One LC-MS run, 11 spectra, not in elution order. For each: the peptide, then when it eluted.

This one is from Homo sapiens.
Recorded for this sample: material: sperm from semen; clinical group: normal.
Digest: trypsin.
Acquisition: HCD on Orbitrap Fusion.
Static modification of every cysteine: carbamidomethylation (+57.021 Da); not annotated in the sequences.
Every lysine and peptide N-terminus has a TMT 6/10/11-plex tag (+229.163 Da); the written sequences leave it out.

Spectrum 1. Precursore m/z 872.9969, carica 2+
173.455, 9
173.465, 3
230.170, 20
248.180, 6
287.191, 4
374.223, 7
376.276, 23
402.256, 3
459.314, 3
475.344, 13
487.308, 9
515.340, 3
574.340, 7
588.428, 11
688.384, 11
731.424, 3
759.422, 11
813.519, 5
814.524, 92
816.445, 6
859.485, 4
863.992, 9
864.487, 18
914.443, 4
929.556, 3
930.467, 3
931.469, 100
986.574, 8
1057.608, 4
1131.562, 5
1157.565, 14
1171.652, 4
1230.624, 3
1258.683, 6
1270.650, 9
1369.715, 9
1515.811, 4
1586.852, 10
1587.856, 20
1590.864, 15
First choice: GSLSNAGDPEIVK
Assignment confidence: secure, 99%
What each peak is: b8 931.47; y5 814.52; y1 376.28; tag ion 230.17; prec-NH3++ 864.49; b10 1157.57; y2 475.34; b6 759.42; b5 688.38; y3 588.43; b3 487.31; prec-H2O++ 863.99; b11 1270.65; b12 1369.72; y7 986.57; b2 374.22; b4 574.34; y10 1258.68; b7 816.45; y8 1057.61; b8-NH3 914.44; b1 287.19; y9 1171.65; a6 731.42; a3 459.31; y6 929.56
Elution time: 20.9 minutes

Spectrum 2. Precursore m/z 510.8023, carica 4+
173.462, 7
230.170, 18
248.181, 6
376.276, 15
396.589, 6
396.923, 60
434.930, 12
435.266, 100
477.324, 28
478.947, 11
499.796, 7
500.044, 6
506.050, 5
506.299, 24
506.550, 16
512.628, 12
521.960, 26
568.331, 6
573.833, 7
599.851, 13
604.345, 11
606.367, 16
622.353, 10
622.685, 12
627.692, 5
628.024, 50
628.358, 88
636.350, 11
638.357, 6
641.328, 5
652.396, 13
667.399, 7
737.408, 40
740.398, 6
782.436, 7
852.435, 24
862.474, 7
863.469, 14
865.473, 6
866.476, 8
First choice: KKEDDMETK
Assignment confidence: secure, 99%
What each peak is: b5+++ 435.27; b4+++ 396.92; y4 737.41; y2 477.32; b7+++ 521.96; prec-H2O++++ 506.30; y5 852.44; tag ion 230.17; prec-NH3++++ 506.55; y3 606.37; y1 376.28; b5++ 652.40; b6+++ 478.95; b7++ 782.44
Elution time: 13.5 minutes

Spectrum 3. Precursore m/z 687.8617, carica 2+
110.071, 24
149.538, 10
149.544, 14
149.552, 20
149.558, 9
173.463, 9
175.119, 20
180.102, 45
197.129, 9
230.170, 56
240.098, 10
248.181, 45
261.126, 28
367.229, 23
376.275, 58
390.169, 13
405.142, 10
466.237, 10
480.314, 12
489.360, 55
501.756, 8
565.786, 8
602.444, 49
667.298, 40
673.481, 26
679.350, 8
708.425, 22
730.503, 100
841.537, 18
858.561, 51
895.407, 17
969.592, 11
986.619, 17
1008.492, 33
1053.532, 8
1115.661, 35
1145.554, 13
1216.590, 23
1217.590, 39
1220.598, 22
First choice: HLIDNCAFR
Assignment confidence: secure, 99%
What each peak is: tag ion 230.17; y5 667.30; y8 1008.49; imm H 110.07; b1 367.23; b4 708.43; y1 175.12; y7 895.41; b2 480.31; prec-NH3++ 679.35; b7 1053.53
Elution time: 18.6 minutes

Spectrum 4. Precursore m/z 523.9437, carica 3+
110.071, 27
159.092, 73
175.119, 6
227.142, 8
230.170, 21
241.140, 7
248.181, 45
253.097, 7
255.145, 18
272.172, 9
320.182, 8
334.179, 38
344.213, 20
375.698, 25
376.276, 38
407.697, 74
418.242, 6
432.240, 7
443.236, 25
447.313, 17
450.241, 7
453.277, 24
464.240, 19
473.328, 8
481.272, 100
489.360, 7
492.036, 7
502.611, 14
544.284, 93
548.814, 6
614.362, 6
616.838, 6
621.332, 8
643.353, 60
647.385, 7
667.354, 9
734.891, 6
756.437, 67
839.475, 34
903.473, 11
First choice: NHWM(ox)LVTGNPR
Assignment confidence: secure, 99%
What each peak is: b2 481.27; y5 544.28; b4++ 407.70; imm W 159.09; y7 756.44; y6 643.35; b3++ 334.18; y8-CH4SO 839.48; imm H 110.07; y4 443.24; a2 453.28; tag ion 230.17; b1 344.21; b5++ 464.24; y2-NH3 255.15; prec-CH4SO+++ 502.61; y8 903.47; b3 667.35; y2 272.17; b2++ 241.14; y1 175.12
Elution time: 18.7 minutes

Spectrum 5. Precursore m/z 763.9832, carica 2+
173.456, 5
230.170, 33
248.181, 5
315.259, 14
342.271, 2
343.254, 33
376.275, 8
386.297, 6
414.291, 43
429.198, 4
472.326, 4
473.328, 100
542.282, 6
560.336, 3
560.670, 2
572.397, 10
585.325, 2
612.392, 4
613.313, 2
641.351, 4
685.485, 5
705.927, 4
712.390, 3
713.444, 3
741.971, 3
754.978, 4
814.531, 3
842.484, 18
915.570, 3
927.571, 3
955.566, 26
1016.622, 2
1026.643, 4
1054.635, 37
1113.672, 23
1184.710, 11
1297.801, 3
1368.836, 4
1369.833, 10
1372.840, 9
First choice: IAPTTELVPK
Assignment confidence: secure, 99%
What each peak is: y2 473.33; b2 414.29; b8 1054.64; b1 343.25; tag ion 230.17; b7 955.57; y8 1113.67; b6 842.48; a1 315.26; y9 1184.71; y3 572.40; y1 376.28; a2 386.30; internal PTTEL 542.28; y4 685.49; internal PTTELV 641.35; prec-H2O++ 754.98; b4 612.39; a8 1026.64; internal PTTE 429.20; y6 915.57; b5 713.44; a7 927.57; y5 814.53; y7 1016.62
Elution time: 24.3 minutes

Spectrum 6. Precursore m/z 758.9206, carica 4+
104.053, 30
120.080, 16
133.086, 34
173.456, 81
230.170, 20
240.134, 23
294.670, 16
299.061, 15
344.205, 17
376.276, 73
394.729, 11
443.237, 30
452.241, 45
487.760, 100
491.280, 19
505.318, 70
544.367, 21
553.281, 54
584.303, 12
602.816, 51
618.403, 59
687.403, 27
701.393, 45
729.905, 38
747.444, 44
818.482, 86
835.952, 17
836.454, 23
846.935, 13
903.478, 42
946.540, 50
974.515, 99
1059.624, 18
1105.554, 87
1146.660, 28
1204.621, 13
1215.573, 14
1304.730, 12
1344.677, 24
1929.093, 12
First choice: NFPVTDAMVASVLGPGTSLQAELEK
Assignment confidence: probable, 90%
What each peak is: b7 974.52; b8 1105.55; y5 818.48; y1 376.28; y2 505.32; y3 618.40; y6 946.54; y11++ 701.39; y4 747.44; b6 903.48; y12++ 729.91; imm M 104.05; y8 1146.66; b4 687.40; b11-H2O 1344.68; tag ion 230.17; b2 491.28; y7 1059.62; imm F 120.08; b9 1204.62; internal PGTSLQ 584.30; y10 1304.73
Elution time: 36.1 minutes

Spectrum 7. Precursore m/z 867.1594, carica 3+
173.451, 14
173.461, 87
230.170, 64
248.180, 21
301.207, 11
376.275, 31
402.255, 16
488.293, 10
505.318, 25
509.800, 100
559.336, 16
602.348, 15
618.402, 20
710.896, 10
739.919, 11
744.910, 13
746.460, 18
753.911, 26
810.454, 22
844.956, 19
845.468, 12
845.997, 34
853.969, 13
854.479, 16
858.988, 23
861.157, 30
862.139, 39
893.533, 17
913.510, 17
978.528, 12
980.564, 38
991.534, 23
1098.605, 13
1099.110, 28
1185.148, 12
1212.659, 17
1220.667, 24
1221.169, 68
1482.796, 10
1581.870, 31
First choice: STQKDVSQSSISFQIEK
Assignment confidence: secure, 99%
What each peak is: b5++ 509.80; tag ion 230.17; y6 980.56; y1 376.28; y12 1581.87; prec-H2O+++ 861.16; b10++ 753.91; y2 505.32; b14++ 991.53; b11++ 810.45; y3 618.40; y4 746.46; y5 893.53; b6++ 559.34; b12++ iso1 854.48; b12++ 853.97; b10-H2O++ 744.91; y11 1482.80; y2-NH3 488.29
Elution time: 24.0 minutes

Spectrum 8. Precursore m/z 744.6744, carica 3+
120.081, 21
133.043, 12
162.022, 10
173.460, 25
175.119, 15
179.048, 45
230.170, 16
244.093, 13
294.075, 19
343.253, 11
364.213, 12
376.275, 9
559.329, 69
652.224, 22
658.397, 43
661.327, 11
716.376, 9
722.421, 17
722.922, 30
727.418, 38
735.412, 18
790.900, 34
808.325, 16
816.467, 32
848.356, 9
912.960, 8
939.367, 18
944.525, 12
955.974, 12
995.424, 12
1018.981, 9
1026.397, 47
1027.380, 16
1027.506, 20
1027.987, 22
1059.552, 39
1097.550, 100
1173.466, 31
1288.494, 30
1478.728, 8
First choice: LTDVSAQDFSMRPSSSDC
Assignment confidence: secure, 99%
What each peak is: b3 559.33; y9 1026.40; y1 179.05; b4 658.40; b8 1059.55; b5-H2O 727.42; b12++ 790.90; b6 816.47; y10 1173.47; y11 1288.49; y6 652.22; imm F 120.08; y2 294.08; y8 939.37; tag ion 230.17; y7 808.33; internal QD 244.09; imm C(cam) 133.04; b7 944.53; b1 343.25; b17-NH3++ 1018.98
Elution time: 26.1 minutes

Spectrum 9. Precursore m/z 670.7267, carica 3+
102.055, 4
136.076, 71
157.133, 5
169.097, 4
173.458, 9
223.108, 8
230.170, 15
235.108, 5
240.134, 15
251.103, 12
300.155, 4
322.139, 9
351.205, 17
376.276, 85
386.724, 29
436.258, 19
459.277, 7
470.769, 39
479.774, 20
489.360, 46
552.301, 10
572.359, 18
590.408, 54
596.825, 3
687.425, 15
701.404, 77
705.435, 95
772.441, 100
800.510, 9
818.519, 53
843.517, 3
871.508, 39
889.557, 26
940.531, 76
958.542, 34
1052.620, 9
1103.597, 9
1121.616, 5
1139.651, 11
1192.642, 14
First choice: AASLEAVSYAIDTLK
Assignment confidence: secure, 99%
What each peak is: b6 772.44; y4 705.44; y1 376.28; b5 701.40; b8-H2O 940.53; imm Y 136.08; y3 590.41; y5 818.52; y2 489.36; b7 871.51; b8 958.54; y6 889.56; b4 572.36; y4-H2O 687.43; tag ion 230.17; b10 1192.64; internal SY 251.10; y8 1139.65; internal SYA 322.14; y7 1052.62; y5-H2O 800.51; b9-H2O 1103.60; internal SY-CO 223.11; b3 459.28; internal YA 235.11; imm E 102.06; internal EAV 300.16; a7 843.52
Elution time: 34.8 minutes

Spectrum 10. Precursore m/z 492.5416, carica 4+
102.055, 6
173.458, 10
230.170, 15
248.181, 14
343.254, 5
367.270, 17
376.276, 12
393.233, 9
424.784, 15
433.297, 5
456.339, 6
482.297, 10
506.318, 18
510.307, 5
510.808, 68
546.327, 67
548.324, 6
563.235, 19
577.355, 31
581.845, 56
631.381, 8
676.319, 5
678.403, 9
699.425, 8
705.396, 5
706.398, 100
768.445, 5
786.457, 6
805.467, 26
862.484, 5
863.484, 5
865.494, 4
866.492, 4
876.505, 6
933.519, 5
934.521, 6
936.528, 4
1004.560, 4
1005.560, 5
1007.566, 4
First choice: YLAEVAAGDDKK
Assignment confidence: secure, 99%
What each peak is: b4 706.40; y5++ 510.81; y6++ 546.33; y7++ 581.85; b3 577.36; b5 805.47; b2 506.32; y2++ 367.27; tag ion 230.17; y3++ 424.78; y1 376.28; y4++ 482.30; b1 393.23; a4 678.40; y8++ 631.38; b6 876.51; imm E 102.06; b8 1004.56
Elution time: 22.3 minutes

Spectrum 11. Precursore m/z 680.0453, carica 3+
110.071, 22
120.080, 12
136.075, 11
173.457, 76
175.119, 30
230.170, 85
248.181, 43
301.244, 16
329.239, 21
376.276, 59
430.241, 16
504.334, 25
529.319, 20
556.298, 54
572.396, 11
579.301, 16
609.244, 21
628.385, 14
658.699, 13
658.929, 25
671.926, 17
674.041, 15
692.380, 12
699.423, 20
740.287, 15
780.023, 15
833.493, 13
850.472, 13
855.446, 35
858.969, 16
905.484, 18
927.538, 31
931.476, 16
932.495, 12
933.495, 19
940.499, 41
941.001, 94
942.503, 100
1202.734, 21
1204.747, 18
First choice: VAEVALDKGCSQFR
Assignment confidence: secure, 99%
What each peak is: tag ion 230.17; y7++ 556.30; y13++ 855.45; b7 927.54; y1 175.12; b1 329.24; b5 699.42; b3 529.32; a1 301.24; b12++ 858.97; prec-H2O+++ 674.04; b4 628.39; imm F 120.08
Elution time: 22.8 minutes